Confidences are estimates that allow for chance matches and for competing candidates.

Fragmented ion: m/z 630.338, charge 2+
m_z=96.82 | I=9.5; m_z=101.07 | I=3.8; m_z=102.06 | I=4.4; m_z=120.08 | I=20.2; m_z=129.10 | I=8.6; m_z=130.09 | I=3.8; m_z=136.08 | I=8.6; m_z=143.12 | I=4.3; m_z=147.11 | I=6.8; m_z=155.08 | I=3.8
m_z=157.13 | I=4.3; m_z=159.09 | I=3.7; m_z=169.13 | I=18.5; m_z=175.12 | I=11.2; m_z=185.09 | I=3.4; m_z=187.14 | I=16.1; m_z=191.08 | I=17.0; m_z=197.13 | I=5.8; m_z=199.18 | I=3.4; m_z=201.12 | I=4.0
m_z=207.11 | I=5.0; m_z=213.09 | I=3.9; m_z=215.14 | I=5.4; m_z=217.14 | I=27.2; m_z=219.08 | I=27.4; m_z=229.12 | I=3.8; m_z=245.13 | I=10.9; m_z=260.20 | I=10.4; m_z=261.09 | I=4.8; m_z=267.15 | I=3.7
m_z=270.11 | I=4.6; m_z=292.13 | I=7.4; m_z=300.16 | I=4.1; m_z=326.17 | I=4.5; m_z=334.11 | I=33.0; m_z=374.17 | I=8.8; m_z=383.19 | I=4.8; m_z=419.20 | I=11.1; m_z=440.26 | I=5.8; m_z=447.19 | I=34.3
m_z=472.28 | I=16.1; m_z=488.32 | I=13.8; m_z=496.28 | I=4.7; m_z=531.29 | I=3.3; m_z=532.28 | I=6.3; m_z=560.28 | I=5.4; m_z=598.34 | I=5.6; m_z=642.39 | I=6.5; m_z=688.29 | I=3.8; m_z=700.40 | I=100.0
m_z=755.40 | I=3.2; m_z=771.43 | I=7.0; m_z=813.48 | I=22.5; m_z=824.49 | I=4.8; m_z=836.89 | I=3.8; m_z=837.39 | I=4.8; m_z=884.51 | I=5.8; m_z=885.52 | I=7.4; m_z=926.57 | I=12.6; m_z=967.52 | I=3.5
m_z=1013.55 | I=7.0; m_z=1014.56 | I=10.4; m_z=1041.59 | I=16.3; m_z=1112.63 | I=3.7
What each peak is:
ion	m/z
y1 +R	175.12
y4 +LIS	488.32
y6 +PD	700.40
y7 +I	813.48
y8 +L	926.57
y9 +D	1041.59
y10 +A	1112.63
b2 +M(ox)A	219.08
b3 +D	334.11
b4 +L	447.19
b5 +I	560.28
b2-CH4SO	155.08
b3-CH4SO	270.11
b4-CH4SO	383.19
b5-CH4SO	496.28
a2	191.08
a4	419.20
a5	532.28
precursor-CH4SO++	598.34
internal PD-CO	185.09
internal IS	201.12
internal PD	213.09
internal DL	229.12
internal ADL	300.16
internal IPD	326.17
Possible sequences:
* M(ox)ADLIPDLISR	0.99
Modifications: oxidation on M1
Calculated monoisotopic mass: 1258.6591 Da
Neutral mass: 1258.661 Da

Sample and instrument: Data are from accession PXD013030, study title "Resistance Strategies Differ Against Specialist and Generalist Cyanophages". Conditions of this sample: organism: Synechococcus; treatment: uninfected. Protease used: trypsin. Which instrument and fragmentation? Q Exactive and HCD.